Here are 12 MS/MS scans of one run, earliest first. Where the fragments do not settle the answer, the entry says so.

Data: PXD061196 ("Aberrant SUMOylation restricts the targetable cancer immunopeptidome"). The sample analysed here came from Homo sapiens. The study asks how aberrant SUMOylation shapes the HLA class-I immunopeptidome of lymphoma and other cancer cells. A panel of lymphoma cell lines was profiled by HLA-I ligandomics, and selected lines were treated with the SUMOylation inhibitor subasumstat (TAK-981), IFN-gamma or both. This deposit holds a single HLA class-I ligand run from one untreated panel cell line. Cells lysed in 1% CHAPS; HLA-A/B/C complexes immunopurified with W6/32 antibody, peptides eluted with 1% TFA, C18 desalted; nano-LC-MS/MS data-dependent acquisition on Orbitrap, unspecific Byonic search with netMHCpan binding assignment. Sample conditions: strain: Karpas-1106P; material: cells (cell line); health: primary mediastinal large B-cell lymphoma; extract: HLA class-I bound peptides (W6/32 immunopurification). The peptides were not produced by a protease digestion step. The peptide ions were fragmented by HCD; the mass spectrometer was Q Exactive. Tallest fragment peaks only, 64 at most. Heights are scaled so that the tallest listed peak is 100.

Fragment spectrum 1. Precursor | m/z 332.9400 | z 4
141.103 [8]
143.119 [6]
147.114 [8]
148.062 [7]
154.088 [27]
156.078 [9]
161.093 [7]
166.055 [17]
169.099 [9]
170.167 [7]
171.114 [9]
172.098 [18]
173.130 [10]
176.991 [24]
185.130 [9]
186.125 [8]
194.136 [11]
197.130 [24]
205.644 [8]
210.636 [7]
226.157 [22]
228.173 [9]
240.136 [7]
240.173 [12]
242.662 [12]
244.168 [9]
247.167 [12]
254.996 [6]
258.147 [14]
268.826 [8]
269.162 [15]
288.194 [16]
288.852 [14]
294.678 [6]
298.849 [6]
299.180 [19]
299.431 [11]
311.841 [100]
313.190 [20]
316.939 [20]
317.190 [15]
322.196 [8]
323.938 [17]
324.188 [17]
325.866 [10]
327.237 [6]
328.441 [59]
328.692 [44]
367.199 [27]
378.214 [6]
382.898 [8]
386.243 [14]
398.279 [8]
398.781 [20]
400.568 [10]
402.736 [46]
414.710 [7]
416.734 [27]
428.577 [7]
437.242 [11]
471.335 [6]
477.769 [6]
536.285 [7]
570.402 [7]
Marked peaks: none made
Interpretation: no confident match

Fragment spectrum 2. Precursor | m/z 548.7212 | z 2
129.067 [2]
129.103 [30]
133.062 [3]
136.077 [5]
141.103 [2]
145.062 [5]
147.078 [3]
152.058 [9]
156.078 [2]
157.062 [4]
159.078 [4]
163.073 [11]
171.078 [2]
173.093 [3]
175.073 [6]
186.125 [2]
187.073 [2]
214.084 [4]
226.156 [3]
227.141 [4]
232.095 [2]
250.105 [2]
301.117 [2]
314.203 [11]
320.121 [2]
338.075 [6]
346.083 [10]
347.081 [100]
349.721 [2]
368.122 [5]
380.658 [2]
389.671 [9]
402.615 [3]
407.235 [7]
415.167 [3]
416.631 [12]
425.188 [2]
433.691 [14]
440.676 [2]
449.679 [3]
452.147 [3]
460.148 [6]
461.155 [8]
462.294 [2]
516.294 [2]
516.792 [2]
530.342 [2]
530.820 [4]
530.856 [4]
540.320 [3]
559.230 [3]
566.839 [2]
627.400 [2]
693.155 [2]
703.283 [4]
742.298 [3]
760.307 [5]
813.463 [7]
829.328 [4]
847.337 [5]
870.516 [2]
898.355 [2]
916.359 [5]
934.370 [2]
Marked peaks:
| m/z | ion |
|---|---|
| 163.073 | y2 |
| 250.105 | y3 |
| 559.230 | b6 |
| 703.283 | b8 |
| 760.307 | b9 |
| 380.658 | b9^2 |
| 847.337 | b10 |
| 934.370 | b11 |
| 145.062 | y2-H2O |
| 232.095 | y3-H2O |
| 742.298 | b9-H2O |
| 829.328 | b10-H2O |
| 415.167 | b10-H2O^2 |
| 916.359 | b11-H2O |
| 136.077 | imm. Y |
Interpretation: GGHGSYGSGSSSG
How sure: 90%

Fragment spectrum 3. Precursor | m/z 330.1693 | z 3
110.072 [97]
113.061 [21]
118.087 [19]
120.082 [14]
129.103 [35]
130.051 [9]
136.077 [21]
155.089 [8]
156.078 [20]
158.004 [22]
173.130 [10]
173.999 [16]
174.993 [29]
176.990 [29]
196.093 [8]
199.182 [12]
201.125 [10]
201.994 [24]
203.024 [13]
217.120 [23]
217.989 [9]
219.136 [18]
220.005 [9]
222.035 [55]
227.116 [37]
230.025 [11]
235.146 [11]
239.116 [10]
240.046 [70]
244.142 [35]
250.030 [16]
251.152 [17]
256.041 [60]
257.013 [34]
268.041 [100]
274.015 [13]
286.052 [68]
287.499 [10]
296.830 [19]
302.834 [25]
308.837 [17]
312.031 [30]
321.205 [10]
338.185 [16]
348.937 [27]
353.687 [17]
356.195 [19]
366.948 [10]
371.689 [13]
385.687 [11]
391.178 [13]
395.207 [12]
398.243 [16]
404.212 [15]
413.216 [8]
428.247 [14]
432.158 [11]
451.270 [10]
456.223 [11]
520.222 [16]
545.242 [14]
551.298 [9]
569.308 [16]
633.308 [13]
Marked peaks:
| m/z | ion |
|---|---|
| 118.087 | y1 |
| 219.136 | y2 |
| 356.195 | y3 |
| 235.146 | y4^2 |
| 244.142 | b2 |
| 391.178 | b3 |
| 196.093 | b3^2 |
| 520.222 | b4 |
| 633.308 | b5 |
| 385.687 | b6^2 |
| 201.125 | y2-H2O |
| 338.185 | y3-H2O |
| 451.270 | y4-H2O |
| 227.116 | b2-NH3 |
| 456.223 | b4-CH4SO |
| 569.308 | b5-CH4SO |
| 308.837 | p-CH4SO^3 |
| 110.072 | imm. H |
Interpretation: SRM(ox)EIHTV
How sure: 98%

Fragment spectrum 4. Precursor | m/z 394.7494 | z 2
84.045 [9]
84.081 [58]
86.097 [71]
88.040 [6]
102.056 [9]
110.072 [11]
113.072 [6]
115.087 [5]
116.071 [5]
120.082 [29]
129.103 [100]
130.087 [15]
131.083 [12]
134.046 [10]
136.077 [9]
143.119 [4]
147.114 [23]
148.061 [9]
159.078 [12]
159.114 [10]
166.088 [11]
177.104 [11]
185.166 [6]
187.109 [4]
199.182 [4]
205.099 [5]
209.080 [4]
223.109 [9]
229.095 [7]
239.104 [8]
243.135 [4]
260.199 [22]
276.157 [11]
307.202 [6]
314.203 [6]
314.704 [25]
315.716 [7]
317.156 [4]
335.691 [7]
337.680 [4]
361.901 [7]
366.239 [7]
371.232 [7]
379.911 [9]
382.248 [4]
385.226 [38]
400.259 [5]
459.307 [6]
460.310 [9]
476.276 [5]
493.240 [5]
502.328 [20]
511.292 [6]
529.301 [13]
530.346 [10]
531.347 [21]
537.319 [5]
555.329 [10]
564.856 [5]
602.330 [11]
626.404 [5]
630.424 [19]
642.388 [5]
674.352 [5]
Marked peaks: none made
Interpretation: unknown

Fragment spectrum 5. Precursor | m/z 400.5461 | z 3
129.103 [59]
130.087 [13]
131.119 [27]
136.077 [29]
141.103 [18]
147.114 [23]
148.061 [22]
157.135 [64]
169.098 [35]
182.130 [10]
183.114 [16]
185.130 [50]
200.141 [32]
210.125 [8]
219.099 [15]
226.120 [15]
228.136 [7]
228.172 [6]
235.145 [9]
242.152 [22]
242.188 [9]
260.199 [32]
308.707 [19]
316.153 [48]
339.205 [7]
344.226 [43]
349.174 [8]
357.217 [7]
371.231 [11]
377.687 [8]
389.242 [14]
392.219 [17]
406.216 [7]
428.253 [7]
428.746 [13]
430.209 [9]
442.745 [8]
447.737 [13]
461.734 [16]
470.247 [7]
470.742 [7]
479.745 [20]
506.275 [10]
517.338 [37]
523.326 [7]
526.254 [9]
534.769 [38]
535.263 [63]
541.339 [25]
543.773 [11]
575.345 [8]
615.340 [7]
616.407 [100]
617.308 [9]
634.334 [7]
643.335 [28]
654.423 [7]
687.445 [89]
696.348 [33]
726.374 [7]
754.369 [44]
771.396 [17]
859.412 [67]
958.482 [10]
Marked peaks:
| m/z | ion |
|---|---|
| 148.061 | y1 |
| 219.099 | y2 |
| 316.153 | y3 |
| 696.348 | y6 |
| 859.412 | y7 |
| 430.209 | y7^2 |
| 958.482 | y8 |
| 479.745 | y8^2 |
| 543.773 | y9^2 |
| 242.152 | b2 |
| 442.745 | b7^2 |
| 470.742 | y8-H2O^2 |
| 534.769 | y9-H2O^2 |
| 535.263 | y9-NH3^2 |
| 506.275 | internal VYSR |
| 136.077 | imm. Y |
Interpretation: IQVYSRHPAE
How sure: 99%

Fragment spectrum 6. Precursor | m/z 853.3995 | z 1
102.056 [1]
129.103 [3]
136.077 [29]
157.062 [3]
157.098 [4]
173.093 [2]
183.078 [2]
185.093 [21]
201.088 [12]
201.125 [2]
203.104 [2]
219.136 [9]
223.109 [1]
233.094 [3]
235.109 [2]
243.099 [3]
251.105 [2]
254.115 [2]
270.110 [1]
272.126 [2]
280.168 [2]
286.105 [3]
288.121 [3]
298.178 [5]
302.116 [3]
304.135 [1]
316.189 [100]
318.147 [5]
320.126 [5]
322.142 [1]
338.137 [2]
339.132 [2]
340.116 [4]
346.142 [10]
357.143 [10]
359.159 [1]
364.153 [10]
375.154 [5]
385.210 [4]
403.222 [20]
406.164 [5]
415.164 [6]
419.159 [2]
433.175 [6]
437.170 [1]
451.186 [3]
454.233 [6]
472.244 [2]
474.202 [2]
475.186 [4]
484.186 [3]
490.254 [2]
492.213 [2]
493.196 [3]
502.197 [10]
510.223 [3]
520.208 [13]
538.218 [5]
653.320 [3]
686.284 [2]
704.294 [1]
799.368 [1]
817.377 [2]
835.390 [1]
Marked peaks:
| m/z | ion |
|---|---|
| 219.136 | y2 |
| 316.189 | y3 |
| 403.222 | y4 |
| 490.254 | y5 |
| 653.320 | y6 |
| 201.088 | b2 |
| 364.153 | b3 |
| 451.186 | b4 |
| 538.218 | b5 |
| 201.125 | y2-H2O |
| 298.178 | y3-H2O |
| 385.210 | y4-H2O |
| 472.244 | y5-H2O |
| 433.175 | b4-H2O |
| 520.208 | b5-H2O |
| 704.294 | b7-H2O |
| 102.056 | a1 |
| 173.093 | a2 |
| 510.223 | a5 |
| 835.390 | p-H2O |
| 157.098 | internal SP-CO |
| 185.093 | internal SP |
| 223.109 | internal YS-CO |
| 233.094 | internal YS-H2O |
| 235.109 | internal AY |
| 251.105 | internal YS |
| 254.115 | internal SSP-H2O |
| 272.126 | internal SSP |
| 320.126 | internal YSS-H2O |
| 322.142 | internal AYS |
| 338.137 | internal YSS |
| 359.159 | internal SSPS |
| 136.077 | imm. Y |
Interpretation: EAYSSPSI
How sure: 95%

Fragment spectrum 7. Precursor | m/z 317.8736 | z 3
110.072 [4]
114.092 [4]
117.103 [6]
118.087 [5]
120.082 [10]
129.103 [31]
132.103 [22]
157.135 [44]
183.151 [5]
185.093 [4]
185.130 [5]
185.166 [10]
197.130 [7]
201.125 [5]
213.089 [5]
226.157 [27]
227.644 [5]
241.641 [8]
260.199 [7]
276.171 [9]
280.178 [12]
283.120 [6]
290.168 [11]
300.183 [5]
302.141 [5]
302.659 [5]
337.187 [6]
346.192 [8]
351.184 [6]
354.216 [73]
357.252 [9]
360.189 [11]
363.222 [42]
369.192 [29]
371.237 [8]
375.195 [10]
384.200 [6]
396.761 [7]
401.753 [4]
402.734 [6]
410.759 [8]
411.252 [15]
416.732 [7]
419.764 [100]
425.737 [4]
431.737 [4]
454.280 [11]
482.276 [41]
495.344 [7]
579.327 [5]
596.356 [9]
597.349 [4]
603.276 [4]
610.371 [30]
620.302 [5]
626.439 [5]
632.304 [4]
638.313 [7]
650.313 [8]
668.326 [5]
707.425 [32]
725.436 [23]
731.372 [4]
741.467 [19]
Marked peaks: none made
Interpretation: not identified

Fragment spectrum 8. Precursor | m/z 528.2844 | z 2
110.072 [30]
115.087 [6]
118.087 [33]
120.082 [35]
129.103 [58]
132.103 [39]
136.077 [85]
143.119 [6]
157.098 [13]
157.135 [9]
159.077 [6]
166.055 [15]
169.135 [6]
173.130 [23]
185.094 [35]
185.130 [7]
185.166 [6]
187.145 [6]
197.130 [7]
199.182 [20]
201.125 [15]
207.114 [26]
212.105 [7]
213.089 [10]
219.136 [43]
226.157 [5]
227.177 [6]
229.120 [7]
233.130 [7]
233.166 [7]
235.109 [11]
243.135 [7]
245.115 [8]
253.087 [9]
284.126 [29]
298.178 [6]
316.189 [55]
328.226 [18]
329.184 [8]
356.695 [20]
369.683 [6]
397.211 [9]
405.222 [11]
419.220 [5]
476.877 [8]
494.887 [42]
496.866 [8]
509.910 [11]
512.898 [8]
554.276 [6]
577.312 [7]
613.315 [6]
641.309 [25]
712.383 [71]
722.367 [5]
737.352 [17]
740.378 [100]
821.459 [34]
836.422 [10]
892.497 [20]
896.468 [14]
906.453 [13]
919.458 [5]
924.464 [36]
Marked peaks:
| m/z | ion |
|---|---|
| 132.103 | y1 |
| 219.136 | y2 |
| 316.189 | y3 |
| 821.459 | y7 |
| 892.497 | y8 |
| 235.109 | b2 |
| 554.276 | b4 |
| 641.309 | b5 |
| 740.378 | b6 |
| 419.220 | b7^2 |
| 924.464 | b8 |
| 201.125 | y2-H2O |
| 298.178 | y3-H2O |
| 722.367 | b6-H2O |
| 906.453 | b8-H2O |
| 207.114 | a2 |
| 613.315 | a5 |
| 712.383 | a6 |
| 896.468 | a8 |
| 157.098 | internal PS-CO |
| 169.135 | internal VP-CO |
| 185.094 | internal PS |
| 197.130 | internal VP |
| 136.077 | imm. Y |
Interpretation: YAYRSVPSI
How sure: 99%

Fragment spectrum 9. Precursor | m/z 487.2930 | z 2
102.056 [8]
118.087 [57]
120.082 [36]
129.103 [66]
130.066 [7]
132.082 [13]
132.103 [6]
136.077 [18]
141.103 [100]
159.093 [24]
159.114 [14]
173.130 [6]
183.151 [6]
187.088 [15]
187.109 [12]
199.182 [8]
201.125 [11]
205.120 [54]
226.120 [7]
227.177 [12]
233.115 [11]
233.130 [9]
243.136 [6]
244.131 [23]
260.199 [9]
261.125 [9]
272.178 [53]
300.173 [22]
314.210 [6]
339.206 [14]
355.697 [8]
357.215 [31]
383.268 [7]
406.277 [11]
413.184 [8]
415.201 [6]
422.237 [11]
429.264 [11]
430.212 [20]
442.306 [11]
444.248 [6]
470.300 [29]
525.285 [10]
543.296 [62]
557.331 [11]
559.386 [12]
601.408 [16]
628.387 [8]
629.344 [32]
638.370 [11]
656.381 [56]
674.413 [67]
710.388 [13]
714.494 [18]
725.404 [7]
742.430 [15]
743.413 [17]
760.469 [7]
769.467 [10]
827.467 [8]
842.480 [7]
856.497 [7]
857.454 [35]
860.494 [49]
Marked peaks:
| m/z | ion |
|---|---|
| 118.087 | y1 |
| 205.120 | y2 |
| 559.386 | y5 |
| 674.413 | y6 |
| 860.494 | y7 |
| 300.173 | b2 |
| 415.201 | b3 |
| 543.296 | b4 |
| 656.381 | b5 |
| 769.467 | b6 |
| 856.497 | b7 |
| 187.109 | y2-H2O |
| 842.480 | y7-H2O |
| 422.237 | y7-NH3^2 |
| 525.285 | b4-H2O |
| 638.370 | b5-H2O |
| 272.178 | a2 |
| 628.387 | a5 |
| 173.130 | internal LS-CO |
| 199.182 | internal IL-CO |
| 201.125 | internal LS |
| 227.177 | internal IL |
| 244.131 | internal DK |
| 314.210 | internal ILS |
| 357.215 | internal DKI |
| 430.212 | internal WDK |
| 442.306 | internal KILS |
| 470.300 | internal DKIL |
| 159.093 | imm. W |
Interpretation: IWDKILSV
How sure: 98%

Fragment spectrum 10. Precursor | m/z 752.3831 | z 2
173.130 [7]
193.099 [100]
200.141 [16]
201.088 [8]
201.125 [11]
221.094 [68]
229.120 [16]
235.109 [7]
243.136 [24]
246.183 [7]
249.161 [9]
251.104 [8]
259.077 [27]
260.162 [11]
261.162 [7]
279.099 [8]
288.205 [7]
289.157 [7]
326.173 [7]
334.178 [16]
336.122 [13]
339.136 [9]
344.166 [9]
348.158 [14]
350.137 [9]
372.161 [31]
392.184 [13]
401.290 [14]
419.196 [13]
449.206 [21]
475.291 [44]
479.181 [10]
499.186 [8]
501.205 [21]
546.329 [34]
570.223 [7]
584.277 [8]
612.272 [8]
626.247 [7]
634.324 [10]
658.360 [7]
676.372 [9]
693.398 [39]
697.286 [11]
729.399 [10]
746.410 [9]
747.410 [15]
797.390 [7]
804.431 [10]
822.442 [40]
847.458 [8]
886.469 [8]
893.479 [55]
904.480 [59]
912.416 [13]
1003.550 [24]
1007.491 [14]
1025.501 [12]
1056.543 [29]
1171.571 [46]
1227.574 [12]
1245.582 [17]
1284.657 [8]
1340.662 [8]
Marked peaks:
| m/z | ion |
|---|---|
| 288.205 | y2 |
| 401.290 | y3 |
| 746.410 | y6 |
| 847.458 | y7 |
| 904.480 | y8 |
| 1003.550 | y9 |
| 259.077 | b2 |
| 372.161 | b3 |
| 501.205 | b4 |
| 886.469 | y8-H2O |
| 344.166 | a3 |
Interpretation: (pyro)-QM(ox)LEVGTTEDLRL
How sure: 90%

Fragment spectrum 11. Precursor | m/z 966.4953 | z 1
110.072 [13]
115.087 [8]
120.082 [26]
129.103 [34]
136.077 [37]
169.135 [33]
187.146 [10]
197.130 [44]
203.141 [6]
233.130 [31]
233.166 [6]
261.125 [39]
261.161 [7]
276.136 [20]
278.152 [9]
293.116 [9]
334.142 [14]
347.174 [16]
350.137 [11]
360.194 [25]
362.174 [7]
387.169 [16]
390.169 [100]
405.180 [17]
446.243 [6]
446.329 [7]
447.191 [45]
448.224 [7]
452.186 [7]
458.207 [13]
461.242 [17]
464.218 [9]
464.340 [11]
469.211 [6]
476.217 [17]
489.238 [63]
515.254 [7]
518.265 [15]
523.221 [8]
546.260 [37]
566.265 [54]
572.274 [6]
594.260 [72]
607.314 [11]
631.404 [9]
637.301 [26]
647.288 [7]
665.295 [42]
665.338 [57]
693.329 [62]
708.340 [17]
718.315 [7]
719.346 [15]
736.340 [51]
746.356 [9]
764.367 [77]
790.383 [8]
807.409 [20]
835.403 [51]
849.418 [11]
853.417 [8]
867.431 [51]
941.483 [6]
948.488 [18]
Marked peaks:
| m/z | ion |
|---|---|
| 203.141 | y2 |
| 607.314 | y6 |
| 867.431 | y8 |
| 197.130 | b2 |
| 360.194 | b3 |
| 489.238 | b4 |
| 546.260 | b5 |
| 693.329 | b6 |
| 764.367 | b7 |
| 835.403 | b8 |
| 849.418 | y8-H2O |
| 746.356 | b7-H2O |
| 169.135 | a2 |
| 461.242 | a4 |
| 518.265 | a5 |
| 665.338 | a6 |
| 807.409 | a8 |
| 948.488 | p-H2O |
| 276.136 | internal GFA |
| 334.142 | internal EGF |
| 347.174 | internal GFAA |
| 350.137 | internal YEG |
| 390.169 | internal PYE |
| 405.180 | internal EGFA |
| 447.191 | internal PYEG |
| 594.260 | internal PYEGF |
| 665.295 | internal PYEGFA |
| 120.082 | imm. F |
| 136.077 | imm. Y |
Interpretation: VPYEGFAAL
How sure: 98%

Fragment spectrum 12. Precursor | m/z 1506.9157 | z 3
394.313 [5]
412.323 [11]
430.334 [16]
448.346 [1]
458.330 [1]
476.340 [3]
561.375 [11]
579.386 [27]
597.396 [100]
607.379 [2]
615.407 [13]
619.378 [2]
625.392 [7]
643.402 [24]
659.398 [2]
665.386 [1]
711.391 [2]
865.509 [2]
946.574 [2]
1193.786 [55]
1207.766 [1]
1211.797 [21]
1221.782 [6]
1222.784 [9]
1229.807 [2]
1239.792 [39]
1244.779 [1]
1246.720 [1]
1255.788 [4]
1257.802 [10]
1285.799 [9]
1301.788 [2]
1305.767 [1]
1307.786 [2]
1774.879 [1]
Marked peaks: none made
Interpretation: no peptide assigned